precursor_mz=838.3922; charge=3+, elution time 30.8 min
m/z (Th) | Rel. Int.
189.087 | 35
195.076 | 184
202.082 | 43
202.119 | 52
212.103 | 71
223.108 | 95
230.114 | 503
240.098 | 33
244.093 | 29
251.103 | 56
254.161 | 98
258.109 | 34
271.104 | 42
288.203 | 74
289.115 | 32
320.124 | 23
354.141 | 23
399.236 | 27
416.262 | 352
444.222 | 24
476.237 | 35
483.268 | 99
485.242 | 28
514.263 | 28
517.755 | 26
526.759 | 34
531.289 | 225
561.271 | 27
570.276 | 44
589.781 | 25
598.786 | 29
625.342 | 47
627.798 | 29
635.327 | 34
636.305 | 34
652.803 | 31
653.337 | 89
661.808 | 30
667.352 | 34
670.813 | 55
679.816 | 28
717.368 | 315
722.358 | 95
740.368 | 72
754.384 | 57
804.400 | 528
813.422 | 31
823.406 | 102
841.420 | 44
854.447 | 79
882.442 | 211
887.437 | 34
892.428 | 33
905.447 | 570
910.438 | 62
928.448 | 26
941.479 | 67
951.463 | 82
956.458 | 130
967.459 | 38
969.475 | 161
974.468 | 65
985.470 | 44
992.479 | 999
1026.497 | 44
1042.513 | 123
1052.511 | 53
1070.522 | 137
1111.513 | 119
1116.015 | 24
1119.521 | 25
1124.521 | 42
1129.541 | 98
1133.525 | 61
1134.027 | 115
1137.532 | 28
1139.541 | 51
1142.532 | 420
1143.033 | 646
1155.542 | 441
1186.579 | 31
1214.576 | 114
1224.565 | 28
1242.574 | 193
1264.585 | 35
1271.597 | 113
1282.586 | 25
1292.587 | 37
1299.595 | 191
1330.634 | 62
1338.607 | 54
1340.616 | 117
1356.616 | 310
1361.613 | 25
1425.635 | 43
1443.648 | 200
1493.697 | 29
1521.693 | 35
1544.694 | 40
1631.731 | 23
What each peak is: {"189.087": "int ST", "202.082": "int SGG", "202.119": "a2", "212.103": "b2-H2O", "223.108": "int SY-CO", "230.114": "b2", "244.093": "int DQ", "251.103": "int SY", "254.161": "int PR", "288.203": "y2", "289.115": "int SGGS", "399.236": "y3-NH3", "416.262": "y3", "444.222": "y7-H2O^2", "476.237": "b9-H2O^2", "483.268": "b4", "485.242": "b9^2", "514.263": "y4-NH3", "526.759": "b10-H2O^2", "531.289": "y4", "570.276": "b11-H2O^2", "598.786": "b12-H2O^2", "636.305": "b13^2", "653.337": "int PRPSSQ", "667.352": "b6", "670.813": "b14-H2O^2", "679.816": "b14^2", "717.368": "y5", "754.384": "b7", "804.400": "y6", "854.447": "a8", "882.442": "b8", "887.437": "y7-H2O", "905.447": "y7", "941.479": "a9", "951.463": "b9-H2O", "969.475": "b9", "974.468": "y8-H2O", "992.479": "y8", "1052.511": "b10-H2O", "1070.522": "b10", "1133.525": "y21-H2O^2", "1134.027": "y21-NH3^2", "1137.532": "y9-H2O", "1139.541": "b11-H2O", "1142.532": "y21^2", "1143.033": "y21^2 isotope", "1155.542": "y9", "1186.579": "a12", "1214.576": "b12", "1224.565": "y10-H2O", "1242.574": "y10", "1271.597": "b13", "1299.595": "y11", "1338.607": "y12-H2O", "1340.616": "b14-H2O", "1356.616": "y12", "1425.635": "y13-H2O", "1443.648": "y13", "1493.697": "a15", "1521.693": "b15", "1544.694": "y14", "1631.731": "y15"}
Peptide: TQPRPSSQSTSGGSYSTSWDQIR (0.99)
Mods: none; Calculated monoisotopic mass: 2512.1579 Da; Bonds covered: 18 of 22; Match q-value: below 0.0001; Protein: Uncharacterized protein (CTHT_0040850, G0SA34); Protein's organism: Chaetomium thermophilum; Observed mass: 2512.155 Da; Stretches of unproven order: T1-Q2, P3-R4, P5-S6, I22-R23

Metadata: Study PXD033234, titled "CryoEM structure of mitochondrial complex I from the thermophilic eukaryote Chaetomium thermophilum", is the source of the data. Material from Thermochaetoides thermophila was analysed. Mitochondrial complex I was purified from the thermophilic fungus Chaetomium thermophilum for a cryo-EM structure study. A single proteomic run checks the protein composition of the purified complex. Recorded for this sample: material: purified mitochondrial complex I. Protease: trypsin. Setup: Orbitrap Fusion Lumos, HCD.